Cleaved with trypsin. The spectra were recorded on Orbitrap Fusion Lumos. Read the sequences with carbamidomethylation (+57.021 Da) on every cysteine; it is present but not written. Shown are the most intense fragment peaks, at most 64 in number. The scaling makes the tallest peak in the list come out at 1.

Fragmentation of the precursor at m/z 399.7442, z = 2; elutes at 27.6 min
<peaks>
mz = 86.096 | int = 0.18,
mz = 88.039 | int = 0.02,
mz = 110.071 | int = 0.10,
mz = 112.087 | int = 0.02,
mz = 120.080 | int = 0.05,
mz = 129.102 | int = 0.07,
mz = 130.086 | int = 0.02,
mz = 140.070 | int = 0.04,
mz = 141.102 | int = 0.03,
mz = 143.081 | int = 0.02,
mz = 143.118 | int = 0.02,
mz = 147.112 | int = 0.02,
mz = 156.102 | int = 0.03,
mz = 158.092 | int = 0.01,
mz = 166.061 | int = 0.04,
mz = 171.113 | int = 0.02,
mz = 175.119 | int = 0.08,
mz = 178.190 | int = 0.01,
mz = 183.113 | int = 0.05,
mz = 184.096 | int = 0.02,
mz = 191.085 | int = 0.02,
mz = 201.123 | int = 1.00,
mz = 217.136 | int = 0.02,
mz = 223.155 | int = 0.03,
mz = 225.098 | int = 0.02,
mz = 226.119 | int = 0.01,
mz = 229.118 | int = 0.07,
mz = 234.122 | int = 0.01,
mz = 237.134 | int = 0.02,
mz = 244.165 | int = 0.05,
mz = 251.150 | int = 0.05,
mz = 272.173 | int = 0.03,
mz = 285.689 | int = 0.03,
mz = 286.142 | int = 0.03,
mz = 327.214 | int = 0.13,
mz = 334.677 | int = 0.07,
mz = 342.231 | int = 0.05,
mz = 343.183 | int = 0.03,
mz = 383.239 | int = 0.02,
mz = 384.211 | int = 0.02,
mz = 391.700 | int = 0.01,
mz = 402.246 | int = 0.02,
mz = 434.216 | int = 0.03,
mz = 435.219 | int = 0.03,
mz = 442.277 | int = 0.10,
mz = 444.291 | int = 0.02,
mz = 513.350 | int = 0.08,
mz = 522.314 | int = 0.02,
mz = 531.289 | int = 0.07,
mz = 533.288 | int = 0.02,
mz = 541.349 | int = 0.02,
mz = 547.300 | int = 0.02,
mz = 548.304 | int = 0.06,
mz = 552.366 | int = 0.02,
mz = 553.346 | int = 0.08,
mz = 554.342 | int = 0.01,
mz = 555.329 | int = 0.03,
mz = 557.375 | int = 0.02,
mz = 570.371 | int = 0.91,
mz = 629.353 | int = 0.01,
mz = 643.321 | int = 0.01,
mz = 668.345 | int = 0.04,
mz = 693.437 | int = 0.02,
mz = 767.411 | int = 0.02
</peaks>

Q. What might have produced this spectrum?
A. DLGLRPK (98%)

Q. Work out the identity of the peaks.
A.
m/z 147.112: y1
m/z 244.165: y2
m/z 513.350: y4
m/z 570.371: y5
m/z 285.689: y5^2
m/z 342.231: y6^2
m/z 229.118: b2
m/z 286.142: b3
m/z 555.329: b5
m/z 129.102: y1-18
m/z 130.086: y1-17
m/z 383.239: y3-17
m/z 553.346: y5-17
m/z 88.039: a1
m/z 201.123: a2
m/z 143.118: LG-28 internal
m/z 171.113: LG internal
m/z 327.214: GLR internal
m/z 86.096: immonium L/I
m/z 112.087: immonium R-17

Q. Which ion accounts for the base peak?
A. m/z 201.123 = a2; the first 2 residues (DL), charge 1+, minus CO.

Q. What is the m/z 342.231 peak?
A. For m/z 342.231, the assignment is y6^2: the last 6 residues (LGLRPK), charge 2+.

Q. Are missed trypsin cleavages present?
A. Count: 0.